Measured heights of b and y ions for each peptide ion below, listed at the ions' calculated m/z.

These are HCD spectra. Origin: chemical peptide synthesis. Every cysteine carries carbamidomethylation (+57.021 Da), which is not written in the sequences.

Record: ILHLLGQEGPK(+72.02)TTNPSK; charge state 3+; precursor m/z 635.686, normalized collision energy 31
[472.756,100] <y8^2>
[147.113,70] <y1>
[647.336,64] <y6>
[944.505,52] <y8>
[331.198,50] <y3>
[364.234,46] <b3>
[477.318,37] <b4>
[590.402,36] <b5>
[501.267,33] <y9^2>
[546.288,29] <y5>
[847.452,28] <y7>
[775.482,27] <b7>
[1001.526,26] <y9>
[388.245,24] <b7^2>
[647.424,22] <b6>
[227.175,21] <b2>
[904.525,19] <b8>
[234.145,16] <y2>
[445.241,16] <y4>
[961.547,14] <b9>
[771.412,11] <y14^2>
[481.277,7] <b9^2>
[1258.715,5] <b11>
[1130.569,4] <y10>
[565.788,4] <y10^2>
[629.861,3] <b11^2>
[1574.854,2] <b14>
[896.484,2] <y16^2>

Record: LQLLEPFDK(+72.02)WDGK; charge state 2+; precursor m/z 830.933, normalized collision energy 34
[242.150,100] <b2>
[1064.505,72] <y8>
[355.234,43] <b3>
[705.357,19] <y5>
[505.241,16] <y4>
[1193.547,14] <y9>
[820.384,13] <y6>
[1306.631,12] <y10>
[1419.715,11] <y11>
[204.134,9] <y2>
[319.161,8] <y3>
[967.452,6] <y7>
[532.756,4] <y8^2>
[147.113,2] <y1>
[468.318,2] <b4>
[597.361,1] <b5>
[484.230,1] <y7^2>

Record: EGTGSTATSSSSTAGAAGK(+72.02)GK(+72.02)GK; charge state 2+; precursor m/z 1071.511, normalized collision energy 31
[461.272,100] <y4>
[917.505,99] <y9>
[718.409,92] <y6>
[789.446,75] <y7>
[1437.718,64] <y15>
[1350.686,56] <y14>
[1263.654,54] <y13>
[1538.766,49] <y16>
[204.134,49] <y2>
[988.542,47] <y10>
[1089.590,37] <y11>
[1176.622,35] <y12>
[860.484,31] <y8>
[1609.803,23] <y17>
[661.388,22] <y5>
[404.250,22] <y3>
[705.305,19] <b8>
[604.257,18] <b7>
[533.220,10] <b6>
[1710.850,10] <y18>
[432.173,8] <b5>
[147.113,6] <y1>
[345.140,6] <b4>
[879.369,6] <b10>
[792.337,6] <b9>
[1353.576,5] <b16>
[1424.614,4] <b17>
[1225.518,3] <b14>
[1006.990,3] <y22^2>
[187.071,3] <b2>
[899.445,3] <y19^2>
[288.119,3] <b3>
[1681.751,3] <b19>
[1053.433,2] <b12>
[966.401,2] <b11>
[927.956,2] <y20^2>
[978.479,2] <y21^2>
[1154.481,2] <b13>
[855.929,2] <y18^2>
[1738.773,2] <b20>
[805.405,1] <y17^2>
[769.886,1] <y16^2>
[1797.882,1] <y19>
[545.299,1] <y11^2>
[841.379,1] <b19^2>
[675.847,1] <y14^2>
[1955.952,1] <y21>
[1481.635,1] <b18>

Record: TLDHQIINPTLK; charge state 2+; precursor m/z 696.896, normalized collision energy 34
[595.283,100] <b5>
[215.139,91] <b2>
[708.367,67] <b6>
[147.113,31] <y1>
[821.452,30] <b7>
[935.495,26] <b8>
[330.166,24] <b3>

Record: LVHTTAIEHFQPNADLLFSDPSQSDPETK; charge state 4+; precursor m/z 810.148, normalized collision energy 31
[894.457,100] <b16^2>
[837.915,69] <b15^2>
[988.458,55] <y9>
[474.256,49] <y4>
[1277.664,38] <b11>
[804.373,31] <y7>
[494.733,27] <y9^2>
[350.219,25] <b3>
[1190.517,25] <y11>
[147.113,24] <y1>
[950.999,20] <b17^2>
[669.296,19] <y12^2>
[295.145,16] <y5^2>
[780.402,16] <b14^2>
[248.160,15] <y2>
[783.062,14] <b21^3>
[596.641,14] <b16^3>
[589.283,14] <y5>
[676.315,12] <y6>
[639.336,11] <b11^2>
[872.414,9] <y23^3>
[520.604,7] <b14^3>
[496.925,7] <b13^3>
[875.413,7] <y16^2>
[552.246,6] <y10^2>
[1149.605,6] <b10>
[575.306,5] <b10^2>
[446.206,5] <y8^2>
[1002.537,5] <b9>
[1337.586,5] <y12>
[865.478,5] <b8>
[1125.563,4] <b20^2>
[451.266,4] <b4>
[744.883,4] <b13^2>
[1187.053,3] <y21^2>
[963.458,3] <y26^3>
[782.380,3] <y14^2>
[712.369,3] <b19^3>
[213.160,2] <b2>
[1444.683,2] <y26^2>
[736.435,2] <b7>
[1374.716,2] <b12>
[1787.907,1] <b16>
[312.179,1] <b6^2>

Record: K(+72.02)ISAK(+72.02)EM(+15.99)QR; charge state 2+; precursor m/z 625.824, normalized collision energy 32
[937.441,100] <y7>
[314.207,32] <b2>
[175.119,19] <y1>
[850.409,14] <y6>
[579.255,13] <y4>
[779.372,13] <y5>
[401.239,12] <b3>
[450.213,7] <y3>
[1050.525,6] <y8>
[303.178,4] <y2>
[469.224,4] <y7^2>
[472.277,4] <b4>
[390.189,2] <y5^2>
[525.766,1] <y8^2>
[672.393,1] <b5>
[425.708,1] <y6^2>

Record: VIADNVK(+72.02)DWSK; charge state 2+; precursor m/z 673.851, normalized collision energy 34
[1134.543,100] <y9>
[735.367,49] <y5>
[213.160,45] <b2>
[535.251,31] <y4>
[1063.505,29] <y8>
[420.224,26] <y3>
[948.479,21] <y7>
[834.436,12] <y6>
[234.145,12] <y2>
[147.113,7] <y1>
[1247.627,6] <y10>
[284.197,4] <b3>
[399.224,2] <b4>
[612.335,2] <b6>
[513.267,1] <b5>
[624.317,1] <y10^2>

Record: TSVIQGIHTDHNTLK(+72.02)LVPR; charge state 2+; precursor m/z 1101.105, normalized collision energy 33
[1149.674,100] <y9>
[1502.807,81] <y12>
[1365.749,74] <y11>
[272.172,63] <y2>
[1264.701,51] <y10>
[288.155,49] <b3>
[751.907,44] <y12^2>
[1672.913,32] <y14>
[484.324,28] <y4>
[1012.615,28] <y8>
[175.119,24] <y1>
[898.572,24] <y7>
[371.240,21] <y3>
[836.960,21] <y14^2>
[957.531,19] <y16^2>
[586.320,18] <b6>
[808.449,18] <y13^2>
[836.462,16] <b8>
[684.440,15] <y5>
[401.239,14] <b4>
[797.524,14] <y6>
[1052.537,10] <b10>
[529.298,10] <b5>
[189.087,9] <b2>

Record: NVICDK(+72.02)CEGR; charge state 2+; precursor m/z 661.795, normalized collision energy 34
[214.119,100] <b2>
[232.140,24] <y2>
[175.119,23] <y1>
[327.203,19] <b3>
[361.183,9] <y3>
[802.376,1] <b6>

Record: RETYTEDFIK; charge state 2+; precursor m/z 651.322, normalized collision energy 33
[895.379,100] <b7>
[651.310,68] <b5>
[1042.448,59] <b8>
[147.113,28] <y1>
[1155.532,18] <b9>
[260.197,13] <y2>
[780.352,11] <b6>
[407.265,9] <y3>
[550.262,6] <b4>
[522.292,3] <y4>
[448.193,2] <b7^2>
[387.199,2] <b3>
[1145.536,1] <y9>
[1016.494,1] <y8>
[390.680,1] <b6^2>
[915.446,1] <y7>
[326.158,1] <b5^2>

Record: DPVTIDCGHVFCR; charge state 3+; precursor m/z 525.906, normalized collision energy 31
[525.716,100] <y8^2>
[632.782,97] <y10^2>
[213.087,71] <b2>
[582.258,65] <y9^2>
[482.218,57] <y3>
[581.286,53] <y4>
[468.202,53] <y7^2>
[1050.424,48] <y8>
[682.316,40] <y11^2>
[175.119,33] <y1>
[312.155,30] <b3>
[775.367,25] <y6>
[935.397,21] <y7>
[718.345,20] <y5>
[359.676,17] <y5^2>
[388.187,14] <y6^2>
[335.150,13] <y2>
[1163.508,5] <y9>
[730.842,4] <y12^2>
[1264.556,2] <y10>
[168.078,2] <y2^2>
[995.425,1] <b9>
[547.750,1] <b10^2>
[858.366,1] <b8>
[641.314,1] <b6>

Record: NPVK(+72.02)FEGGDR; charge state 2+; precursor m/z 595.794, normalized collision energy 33
[880.416,100] <y7>
[680.300,81] <y6>
[175.119,44] <y1>
[533.231,33] <y5>
[979.484,27] <y8>
[538.772,26] <y9^2>
[404.189,24] <y4>
[311.171,18] <b3>
[212.103,17] <b2>
[440.712,5] <y7^2>
[511.287,4] <b4>
[1076.537,4] <y9>
[347.167,3] <y3>
[290.146,2] <y2>
[490.246,2] <y8^2>
[658.356,1] <b5>